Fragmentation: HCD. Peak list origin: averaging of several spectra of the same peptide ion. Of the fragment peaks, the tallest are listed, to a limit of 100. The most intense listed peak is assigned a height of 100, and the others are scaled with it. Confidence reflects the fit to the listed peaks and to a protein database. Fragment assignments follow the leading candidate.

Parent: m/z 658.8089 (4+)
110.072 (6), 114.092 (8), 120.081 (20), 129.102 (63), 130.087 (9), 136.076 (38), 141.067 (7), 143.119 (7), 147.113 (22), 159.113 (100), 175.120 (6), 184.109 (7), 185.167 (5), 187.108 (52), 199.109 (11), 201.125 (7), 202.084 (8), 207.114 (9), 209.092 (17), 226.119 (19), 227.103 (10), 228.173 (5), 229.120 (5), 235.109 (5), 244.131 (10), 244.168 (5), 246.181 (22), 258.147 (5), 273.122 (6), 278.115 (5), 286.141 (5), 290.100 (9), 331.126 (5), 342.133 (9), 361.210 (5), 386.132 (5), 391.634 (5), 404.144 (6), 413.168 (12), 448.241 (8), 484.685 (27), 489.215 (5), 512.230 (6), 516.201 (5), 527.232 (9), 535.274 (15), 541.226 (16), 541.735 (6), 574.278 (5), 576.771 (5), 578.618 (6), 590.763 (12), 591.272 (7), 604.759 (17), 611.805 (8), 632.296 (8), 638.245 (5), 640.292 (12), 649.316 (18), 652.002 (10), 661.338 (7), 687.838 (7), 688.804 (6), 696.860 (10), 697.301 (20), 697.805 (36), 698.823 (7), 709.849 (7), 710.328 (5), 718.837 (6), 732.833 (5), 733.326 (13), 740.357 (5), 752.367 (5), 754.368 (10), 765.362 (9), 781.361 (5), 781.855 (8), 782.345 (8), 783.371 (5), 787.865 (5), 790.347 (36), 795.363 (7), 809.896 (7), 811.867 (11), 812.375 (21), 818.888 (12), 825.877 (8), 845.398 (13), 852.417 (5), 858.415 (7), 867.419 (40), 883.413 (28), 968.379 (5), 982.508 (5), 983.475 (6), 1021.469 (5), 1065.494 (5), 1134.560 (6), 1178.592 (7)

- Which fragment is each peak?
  {"y1 +K": 147.11, "y2 +V": 246.18, "y3 +D": 361.21, "y4 +S": 448.24, "y5 +S": 535.27, "y6 +N": 649.32, "y7 +Y": 812.38, "y8 +A": 883.41, "b2 +SV": 187.11, "b3 +A": 258.15, "b9": 968.38, "y1-H2O": 129.10, "y1-NH3": 130.09, "y2-H2O": 228.17, "y6-NH3": 632.30, "y7-NH3": 795.36, "a2": 159.11, "int ANS": 273.12, "int VDA": 286.14, "int SSD": 290.10, "int SQD": 331.13, "int NSSD": 404.14, "immonium Y": 136.08}

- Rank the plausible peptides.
  SVANSQDIDLVVDANAVAYNSSDVK + a potassium ion in place of a proton (+37.956 Da) (site open) (confidence 99%)

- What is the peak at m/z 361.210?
  It is y3 at m/z 361.210: the last 3 residues (DVK), charge 1+.

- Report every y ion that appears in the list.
  y1, y2, y3, y4, y5, y6, y7 and y8.

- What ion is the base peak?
  m/z 159.113 is due to a2, that is, the first 2 residues (SV), charge 1+, minus CO.